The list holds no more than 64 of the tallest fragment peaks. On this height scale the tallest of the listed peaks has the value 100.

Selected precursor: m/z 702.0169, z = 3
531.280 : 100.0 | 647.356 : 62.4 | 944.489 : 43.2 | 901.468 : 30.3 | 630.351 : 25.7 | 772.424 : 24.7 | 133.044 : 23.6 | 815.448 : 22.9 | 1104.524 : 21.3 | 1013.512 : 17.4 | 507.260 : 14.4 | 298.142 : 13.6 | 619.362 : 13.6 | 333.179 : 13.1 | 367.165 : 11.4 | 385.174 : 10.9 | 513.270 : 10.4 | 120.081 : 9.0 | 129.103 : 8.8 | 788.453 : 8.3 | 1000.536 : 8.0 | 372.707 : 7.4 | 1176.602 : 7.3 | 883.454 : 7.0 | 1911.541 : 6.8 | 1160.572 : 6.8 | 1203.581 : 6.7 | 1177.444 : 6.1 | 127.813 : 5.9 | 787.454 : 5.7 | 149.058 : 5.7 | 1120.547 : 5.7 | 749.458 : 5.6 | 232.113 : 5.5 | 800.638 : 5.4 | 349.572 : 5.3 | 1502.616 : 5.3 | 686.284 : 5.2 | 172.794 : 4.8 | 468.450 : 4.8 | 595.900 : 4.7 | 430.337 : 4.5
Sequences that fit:
1. RELTFPAEC[Carbamidomethyl]VEAAVPTGEK, probability 99%
PTMs: carbamidomethylation on C9
Theoretical neutral mass: 2103.0307 Da
Precursor mass error: -0.8 ppm
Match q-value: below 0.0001
Taxon: Trichoplusia ni
Precursor neutral mass: 2103.029 Da
Explained peaks:
120.081 imm(F)
129.103 y1-H2O
133.044 imm(C(cam))
298.142 internal PAE
333.179 y3
372.707 b6 2+
385.174 internal PTGE
513.270 y5-H2O
531.280 y5
619.362 a5
630.351 y6
647.356 b5
686.284 internal PAEC[Carbamidomethyl]VE
772.424 y8
787.454 a7
815.448 b7
883.454 y9-H2O
901.468 y9
944.489 b8
1000.536 y10
1104.524 b9
1160.572 y11
1203.581 b10

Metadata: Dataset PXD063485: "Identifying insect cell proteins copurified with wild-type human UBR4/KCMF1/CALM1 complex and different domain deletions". Sampled organism(s): Trichoplusia ni. Sample conditions: strain: High Five cells; material: purified recombinant human UBR4/KCMF1/CALM1 complex with copurified insect proteins; extract: HisTrap affinity and size-exclusion purification. Protease: trypsin. Setup: Orbitrap Exploris 480, HCD.